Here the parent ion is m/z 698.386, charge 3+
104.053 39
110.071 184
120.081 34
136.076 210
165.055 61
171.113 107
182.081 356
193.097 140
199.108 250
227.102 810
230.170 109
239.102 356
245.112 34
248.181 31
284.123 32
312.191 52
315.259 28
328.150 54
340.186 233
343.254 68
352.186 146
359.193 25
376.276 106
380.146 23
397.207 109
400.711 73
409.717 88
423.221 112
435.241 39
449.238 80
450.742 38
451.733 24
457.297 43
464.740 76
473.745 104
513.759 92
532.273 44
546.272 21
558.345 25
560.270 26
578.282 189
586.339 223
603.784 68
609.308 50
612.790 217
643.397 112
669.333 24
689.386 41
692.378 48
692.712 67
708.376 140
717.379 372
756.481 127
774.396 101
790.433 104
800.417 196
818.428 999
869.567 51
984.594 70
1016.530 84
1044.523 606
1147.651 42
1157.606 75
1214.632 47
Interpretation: [+229.1629]-DTYVHTYDILD[-18.0106]GIK[+229.1629] [85%]
Modifications: a TMT 6/10/11-plex tag on the N-terminus, dehydration on D11 and a TMT 6/10/11-plex tag on K14; Chemical formula: C91[13C]8H151N19[15N]2O28; Calculated mass: 2092.1247 Da; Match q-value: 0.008; Taxon: Oceanidesulfovibrio marinus; Order taken from the database: D1-Y3, D11-I13
Assignments: 376.276 (y1), 643.397 (y4), 756.481 (y5), 869.567 (y6), 984.594 (y7), 1147.651 (y8), 609.308 (b3), 708.376 (b4), 423.221 (b5^2), 473.745 (b6^2), 612.790 (b8^2), 669.333 (b9^2), 464.740 (b6-18^2), 546.272 (b7-18^2), 603.784 (b8-18^2), 692.378 (p-18^3), 692.712 (p-17^3), 380.146 (int(TYD)), 110.071 (Imm-H), 136.076 (Imm-Y), 230.170 (cleaved tag)

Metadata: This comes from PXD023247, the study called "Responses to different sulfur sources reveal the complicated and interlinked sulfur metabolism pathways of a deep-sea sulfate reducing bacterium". Species of origin: Oceanidesulfovibrio marinus. Experimental condition: run type: fraction series; strain: CS1; material: cells. The protease used was trypsin. The instrument in this experiment was Q Exactive Plus; ions were fragmented by HCD.